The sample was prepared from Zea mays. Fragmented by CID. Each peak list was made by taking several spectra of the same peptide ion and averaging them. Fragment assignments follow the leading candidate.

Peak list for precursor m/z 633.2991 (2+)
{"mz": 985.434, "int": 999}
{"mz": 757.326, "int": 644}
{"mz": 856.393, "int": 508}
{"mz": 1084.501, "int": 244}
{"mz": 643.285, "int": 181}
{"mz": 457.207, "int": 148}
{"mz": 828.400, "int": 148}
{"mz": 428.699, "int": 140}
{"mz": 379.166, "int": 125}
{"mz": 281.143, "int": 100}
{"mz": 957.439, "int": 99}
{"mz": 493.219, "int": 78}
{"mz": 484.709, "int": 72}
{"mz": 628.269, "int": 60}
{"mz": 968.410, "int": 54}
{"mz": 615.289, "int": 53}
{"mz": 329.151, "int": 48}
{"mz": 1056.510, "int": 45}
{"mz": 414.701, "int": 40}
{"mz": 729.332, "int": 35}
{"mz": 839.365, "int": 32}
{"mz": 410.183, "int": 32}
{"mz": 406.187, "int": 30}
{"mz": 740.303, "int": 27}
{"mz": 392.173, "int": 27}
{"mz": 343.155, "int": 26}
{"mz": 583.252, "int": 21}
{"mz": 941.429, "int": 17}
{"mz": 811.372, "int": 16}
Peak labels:
mz,ion
281.143,y2
329.151,b3
343.155,NVE internal
379.166,b6^2
392.173,y3-18
410.183,y3
428.699,b7^2
457.207,b4
484.709,b8-17^2
493.219,b8^2
615.289,a5
643.285,b5
729.332,a6
740.303,b6-17
757.326,b6
828.400,a7
839.365,b7-17
856.393,b7
957.439,a8
968.410,b8-17
985.434,b8
1056.510,a9
1084.501,b9
Top hit: RGDQWNVEVY (high, 99%)
Formula: C56H80N16O18
Calculated monoisotopic mass: 1264.5836 Da
Matched intensity: 95%